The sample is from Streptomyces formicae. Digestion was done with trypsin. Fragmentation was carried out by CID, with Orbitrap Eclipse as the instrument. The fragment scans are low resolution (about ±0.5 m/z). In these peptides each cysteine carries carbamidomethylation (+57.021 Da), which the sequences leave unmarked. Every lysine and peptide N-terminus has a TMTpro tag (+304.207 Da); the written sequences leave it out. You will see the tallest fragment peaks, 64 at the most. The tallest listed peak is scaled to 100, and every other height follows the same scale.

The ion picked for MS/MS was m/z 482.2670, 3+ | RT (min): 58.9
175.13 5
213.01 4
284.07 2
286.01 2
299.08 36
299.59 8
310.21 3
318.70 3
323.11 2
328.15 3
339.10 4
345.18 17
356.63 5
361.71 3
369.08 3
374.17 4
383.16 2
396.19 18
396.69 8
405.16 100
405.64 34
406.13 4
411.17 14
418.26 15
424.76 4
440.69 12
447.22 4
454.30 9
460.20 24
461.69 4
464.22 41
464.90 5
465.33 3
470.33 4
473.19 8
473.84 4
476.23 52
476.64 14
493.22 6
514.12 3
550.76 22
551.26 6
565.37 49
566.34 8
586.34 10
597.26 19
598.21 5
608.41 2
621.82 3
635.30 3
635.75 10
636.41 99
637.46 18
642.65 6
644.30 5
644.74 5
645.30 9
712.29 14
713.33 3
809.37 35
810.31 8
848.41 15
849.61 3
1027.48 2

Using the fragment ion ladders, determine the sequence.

The 3+ precursor at m/z 482.2670 corresponds to a neutral mass of 1443.779 Da.

Reading from the C-terminal end, the y series starts at water plus a proton (19.018):
y1 175.13: +156.11 = R
y3 345.18: +170.05 = a gap (could be A + V, or G + L/I, in either order)
y4 460.20: +115.02 = D
y5 597.26: +137.06 = H
y6 712.29: +115.03 = D
y7 809.37: +97.08 = P
y9 1027.48: +218.11 = a gap (could be A + F, or A + M(+15.99), or M + S, in either order)
From the last y ion to the whole peptide (MH+): 417.31 = L/I with the terminal +304.21

b fragments, read from the N-terminus, starting with one proton (1.007):
b1 418.26: +417.25 = L/I with the terminal +304.21
b2 565.37: +147.11 = F
b3 636.41: +71.04 = A
b5 848.41: +212.00 = a gap (could be D + P, or L/I + V, in either order)

These steps get as far as LFAPDHD{170.05}R, leaving the gaps open. L is written for L/I.

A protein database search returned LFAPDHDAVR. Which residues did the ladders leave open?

Gap 170.05 -> AV (170.106)
Calculated mass 1443.780 Da; observed 1443.779 Da.

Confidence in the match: 99%
Fragment annotation: 175.13 is y1 +R | 345.18 is y3 +AV | 460.20 is y4 +D | 597.26 is y5 +H | 299.08 is y5++ | 712.29 is y6 +D | 356.63 is y6++ | 809.37 is y7 +P | 405.16 is y7++ | 440.69 is y8++ +A | 1027.48 is y9 +F | 514.12 is y9++ | 418.26 is b1 +L | 565.37 is b2 +F | 636.41 is b3 +A | 848.41 is b5 +PD | 424.76 is b5++ | 493.22 is b6++ +H | 550.76 is b7++ +D | 586.34 is b8++ +A | 635.75 is b9++ +V | 328.15 is y3-NH3 | 396.19 is y7-H2O++ | 608.41 is a3 | 476.23 is precursor-H2O+++ | 566.34 is b2 isotope | 598.21 is y5 isotope | 637.46 is b3 isotope | 713.33 is y6 isotope | 810.31 is y7 isotope